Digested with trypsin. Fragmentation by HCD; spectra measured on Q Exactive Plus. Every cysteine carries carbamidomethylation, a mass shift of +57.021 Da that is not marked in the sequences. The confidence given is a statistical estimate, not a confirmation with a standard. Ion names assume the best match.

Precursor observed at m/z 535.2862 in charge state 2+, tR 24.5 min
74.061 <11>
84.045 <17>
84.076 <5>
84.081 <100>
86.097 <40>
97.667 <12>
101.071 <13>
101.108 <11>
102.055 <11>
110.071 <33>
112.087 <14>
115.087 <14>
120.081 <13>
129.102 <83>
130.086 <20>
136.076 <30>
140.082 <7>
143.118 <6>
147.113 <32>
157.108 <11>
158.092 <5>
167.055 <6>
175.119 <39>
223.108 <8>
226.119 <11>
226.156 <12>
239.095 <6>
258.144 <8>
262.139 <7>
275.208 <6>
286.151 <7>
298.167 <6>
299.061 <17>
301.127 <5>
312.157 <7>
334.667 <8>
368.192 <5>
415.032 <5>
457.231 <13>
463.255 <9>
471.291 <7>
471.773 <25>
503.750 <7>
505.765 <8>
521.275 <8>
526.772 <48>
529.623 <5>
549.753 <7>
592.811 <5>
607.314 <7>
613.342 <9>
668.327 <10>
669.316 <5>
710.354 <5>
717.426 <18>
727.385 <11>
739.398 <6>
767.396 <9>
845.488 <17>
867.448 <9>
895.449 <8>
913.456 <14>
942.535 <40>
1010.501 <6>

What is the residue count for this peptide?
The peptide has 8 residues.

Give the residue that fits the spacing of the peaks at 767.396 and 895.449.
The spacing of 128.053 matches glutamine (Q), whose residue mass is 128.059.

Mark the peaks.
526.772 -> prec-NH3++, 175.119 -> y1, 84.045 -> imm Q-NH3, 112.087 -> imm R-NH3, 913.456 -> y7, 457.231 -> b3, 101.071 -> imm Q, 157.108 -> y1-H2O, 727.385 -> y6, 668.327 -> b5, 613.342 -> y5, 767.396 -> b6, 895.449 -> b7, 334.667 -> b5++, 286.151 -> y2-NH3, 739.398 -> a6, 710.354 -> y6-NH3, 158.092 -> y1-NH3

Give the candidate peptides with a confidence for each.
1. RWNPNVQR (confident)

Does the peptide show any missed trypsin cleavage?
Missed cleavage count: 1; located after R1.

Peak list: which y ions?
y1, y5, y6 and y7.

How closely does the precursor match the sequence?
The m/z should be 535.2861 in theory, so the error is +0.1 ppm.

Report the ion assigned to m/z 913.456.
You are looking at y7 at m/z 913.456, which corresponds to the last 7 residues (WNPNVQR), charge 1+.